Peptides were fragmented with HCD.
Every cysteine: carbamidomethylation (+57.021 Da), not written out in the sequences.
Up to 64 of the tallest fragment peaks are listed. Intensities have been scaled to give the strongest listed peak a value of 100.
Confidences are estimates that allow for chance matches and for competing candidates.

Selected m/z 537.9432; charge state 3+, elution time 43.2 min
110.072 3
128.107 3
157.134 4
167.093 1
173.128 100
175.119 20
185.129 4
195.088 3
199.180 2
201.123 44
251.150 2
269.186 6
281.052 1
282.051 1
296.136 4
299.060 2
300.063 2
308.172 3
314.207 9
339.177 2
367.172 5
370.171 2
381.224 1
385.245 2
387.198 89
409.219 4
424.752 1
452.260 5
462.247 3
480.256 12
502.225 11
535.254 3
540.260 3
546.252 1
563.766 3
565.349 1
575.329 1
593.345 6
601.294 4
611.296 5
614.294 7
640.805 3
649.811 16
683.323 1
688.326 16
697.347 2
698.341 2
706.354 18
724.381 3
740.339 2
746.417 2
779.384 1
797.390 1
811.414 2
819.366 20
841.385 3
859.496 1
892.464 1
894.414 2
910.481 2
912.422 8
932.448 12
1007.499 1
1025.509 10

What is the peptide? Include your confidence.
SLIATGHLMSVDPDR
Chance of being right: 0.99

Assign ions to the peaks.
m/z 175.119: y1+
m/z 387.198: y3+
m/z 502.225: y4+
m/z 601.294: y5+
m/z 688.326: y6+
m/z 819.366: y7+
m/z 932.448: y8+
m/z 535.254: y9++
m/z 563.766: y10++
m/z 614.294: y11++
m/z 649.811: y12++
m/z 706.354: y13++
m/z 201.123: b2+
m/z 314.207: b3+
m/z 385.245: b4+
m/z 370.171: y3-NH3+
m/z 640.805: y12-H2O++
m/z 697.347: y13-H2O++
m/z 173.128: a2+
m/z 157.134: int. IA-CO
m/z 167.093: int. GH-CO
m/z 185.129: int. IA
m/z 195.088: int. GH
m/z 251.150: int. HL
m/z 296.136: int. TGH
m/z 308.172: int. GHL
m/z 367.172: int. ATGH
m/z 409.219: int. TGHL
m/z 110.072: H immonium

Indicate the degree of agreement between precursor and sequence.
That is an error of -0.5 ppm, since the calculated m/z is 537.9435.

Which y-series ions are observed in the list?
y1, y3, y4, y5, y6, y7, y8, y9, y10, y11, y12 and y13.

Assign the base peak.
The ion observed at m/z 173.128 is a2+. It represents the first 2 residues (SL), charge 1+, minus CO.